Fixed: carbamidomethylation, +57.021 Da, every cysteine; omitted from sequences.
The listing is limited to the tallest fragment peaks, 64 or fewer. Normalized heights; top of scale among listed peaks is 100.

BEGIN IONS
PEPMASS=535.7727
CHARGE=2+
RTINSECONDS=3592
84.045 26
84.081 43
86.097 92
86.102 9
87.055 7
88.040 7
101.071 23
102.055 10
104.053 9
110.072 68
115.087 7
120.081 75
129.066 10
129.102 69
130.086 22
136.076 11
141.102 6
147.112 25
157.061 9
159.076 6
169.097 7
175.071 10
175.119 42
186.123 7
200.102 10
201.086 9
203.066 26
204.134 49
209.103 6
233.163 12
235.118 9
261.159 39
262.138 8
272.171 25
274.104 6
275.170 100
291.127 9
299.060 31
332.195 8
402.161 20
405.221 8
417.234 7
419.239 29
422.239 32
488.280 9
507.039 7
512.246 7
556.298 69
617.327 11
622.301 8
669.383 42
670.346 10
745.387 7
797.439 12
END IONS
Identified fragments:
mz,ion
175.12,y1
272.17,y2
419.24,y3
556.30,y4
669.38,y5
797.44,y6
203.07,b2
274.10,b3
402.16,b4
175.07,a2
200.10,internal AQ
84.05,immonium Q-NH3
86.10,immonium L/I
88.04,immonium D
101.07,immonium Q
110.07,immonium H
120.08,immonium F
Hits:
- SDAQIHFPR (0.99)
Formula: C47H71N15O14; Mass error: +0.3 ppm; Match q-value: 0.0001; Residues whose order the peaks leave open: S1-D2

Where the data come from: Cleavage enzyme: trypsin. Measured on Q Exactive Plus.